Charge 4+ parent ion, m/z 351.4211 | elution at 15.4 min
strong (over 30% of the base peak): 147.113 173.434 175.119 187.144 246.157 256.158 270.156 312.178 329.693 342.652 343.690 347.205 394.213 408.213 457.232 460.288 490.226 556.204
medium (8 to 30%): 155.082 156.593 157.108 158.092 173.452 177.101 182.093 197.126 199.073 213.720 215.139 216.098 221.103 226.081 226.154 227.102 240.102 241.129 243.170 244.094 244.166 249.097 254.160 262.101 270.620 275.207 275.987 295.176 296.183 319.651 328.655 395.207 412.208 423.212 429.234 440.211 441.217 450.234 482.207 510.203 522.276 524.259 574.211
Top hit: RRPEFEM(+15.99)EHR - near certain
Modified residues: oxidation on M7
Formula: C58H91N21O18S
Theoretical neutral mass: 1401.6572 Da
Intensity explained: 30%
Bond coverage: 7 of 9
Protein match: Fructose-1,6-bisphosphatase class 3 (fbp, Q18B55)
Order not fixed by the main ion series: P3-E4
Annotated peaks: y1 = 175.119, y2 = 312.178, y2^2 = 156.593, y3 = 441.217, b2^2 = 157.108, b4^2 = 270.156, b5^2 = 343.690, b6^2 = 408.213, y1-NH3 = 158.092, y3-H2O = 423.212, y4-CH4SO = 524.259, b2-NH3 = 296.183, b4-NH3 = 522.276

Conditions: Sample: Clostridioides difficile 630. Recorded for this sample: strain: 630; material: cell lysate; extract: RNA-bait pull-down eluate (streptavidin beads). Peptides were produced with trypsin as the protease. Data were collected with HCD fragmentation on Orbitrap Fusion.